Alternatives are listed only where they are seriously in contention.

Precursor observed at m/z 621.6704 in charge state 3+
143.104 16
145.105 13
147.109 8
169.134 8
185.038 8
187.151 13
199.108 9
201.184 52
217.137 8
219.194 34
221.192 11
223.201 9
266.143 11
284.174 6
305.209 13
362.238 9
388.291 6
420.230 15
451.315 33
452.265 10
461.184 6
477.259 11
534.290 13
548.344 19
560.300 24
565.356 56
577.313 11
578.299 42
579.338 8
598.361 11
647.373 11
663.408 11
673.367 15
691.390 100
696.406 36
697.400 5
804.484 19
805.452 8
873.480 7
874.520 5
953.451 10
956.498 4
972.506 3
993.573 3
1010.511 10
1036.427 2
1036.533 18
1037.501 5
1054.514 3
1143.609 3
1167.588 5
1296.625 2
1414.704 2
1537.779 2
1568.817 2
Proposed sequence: (itraq8)-DGTILC(mmts)TLMNK(itraq8) - 0.99
PTMs: an iTRAQ 8-plex tag on the N-terminus, methylthio (MMTS) blocking on C6 and an iTRAQ 8-plex tag on K11
Precursor mass error: -1.7 ppm
Share of listed intensity explained: 51%
Bonds covered: 10 of 10
Precursor neutral mass: 1861.989 Da
Fragment matches:
intact tag: 305.21
b1: 420.23
y1: 451.32
b2: 477.26
y2-17: 548.34
b3-18: 560.30
y2: 565.36
b3: 578.30
b4-18: 673.37
b4: 691.39
y3: 696.41
b5: 804.48
b6: 953.45
b7: 1054.51
b8: 1167.59

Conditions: Source organism: Homo sapiens. Recorded for this sample: strain: Calu-3; material: cells. The protease used was trypsin. The instrument was TripleTOF 5600.